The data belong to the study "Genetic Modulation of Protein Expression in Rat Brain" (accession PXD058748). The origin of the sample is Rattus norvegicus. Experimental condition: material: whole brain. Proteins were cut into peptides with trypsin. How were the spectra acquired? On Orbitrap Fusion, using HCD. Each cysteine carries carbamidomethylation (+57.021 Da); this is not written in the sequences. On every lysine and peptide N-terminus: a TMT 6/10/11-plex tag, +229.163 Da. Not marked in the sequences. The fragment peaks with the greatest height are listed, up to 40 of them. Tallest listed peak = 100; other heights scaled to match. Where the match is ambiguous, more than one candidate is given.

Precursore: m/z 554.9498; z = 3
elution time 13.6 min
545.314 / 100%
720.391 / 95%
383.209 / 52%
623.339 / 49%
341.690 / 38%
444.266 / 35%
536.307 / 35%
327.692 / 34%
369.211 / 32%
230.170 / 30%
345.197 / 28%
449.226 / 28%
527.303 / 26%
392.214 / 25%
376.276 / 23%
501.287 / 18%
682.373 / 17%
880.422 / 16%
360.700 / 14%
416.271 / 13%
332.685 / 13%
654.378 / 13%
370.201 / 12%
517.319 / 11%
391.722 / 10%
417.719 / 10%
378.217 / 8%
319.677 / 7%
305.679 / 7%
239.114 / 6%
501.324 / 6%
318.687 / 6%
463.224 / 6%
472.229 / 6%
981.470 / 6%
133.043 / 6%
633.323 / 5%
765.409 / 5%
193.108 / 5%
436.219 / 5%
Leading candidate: DVTHTCPSCK
Chance of being right: 99%
Close rivals: -
Calculated monoisotopic mass: 1661.8271 Da
Precursor mass error: +0.3 ppm
Explained intensity: 78%
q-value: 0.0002
Source protein: Cell death-inducing p53-target protein 1 (Cdip1, Q5U2U6)
Residues: 189-198
Organism: Rattus norvegicus
Measured neutral mass: 1661.828 Da
Peak identities:
545.314 / 100% = b3
720.391 / 95% = y4
383.209 / 52% = b5-18^2
623.339 / 49% = y3
341.690 / 38% = b4^2
444.266 / 35% = b2
536.307 / 35% = y2
327.692 / 34% = unassigned
369.211 / 32% = unassigned
230.170 / 30% = cleaved tag
345.197 / 28% = b1
449.226 / 28% = unassigned
527.303 / 26% = b3-18
392.214 / 25% = b5^2
376.276 / 23% = y1
501.287 / 18% = unassigned
682.373 / 17% = b4
880.422 / 16% = y5
360.700 / 14% = y4^2
416.271 / 13% = a2
332.685 / 13% = b4-18^2
654.378 / 13% = a4
370.201 / 12% = unassigned
517.319 / 11% = a3
391.722 / 10% = unassigned
417.719 / 10% = unassigned
378.217 / 8% = unassigned
319.677 / 7% = unassigned
305.679 / 7% = unassigned
239.114 / 6% = internal TH
501.324 / 6% = unassigned
318.687 / 6% = unassigned
463.224 / 6% = b6-18^2
472.229 / 6% = b6^2
981.470 / 6% = y6
133.043 / 6% = imm C(cam)
633.323 / 5% = unassigned
765.409 / 5% = b5-18
193.108 / 5% = unassigned
436.219 / 5% = unassigned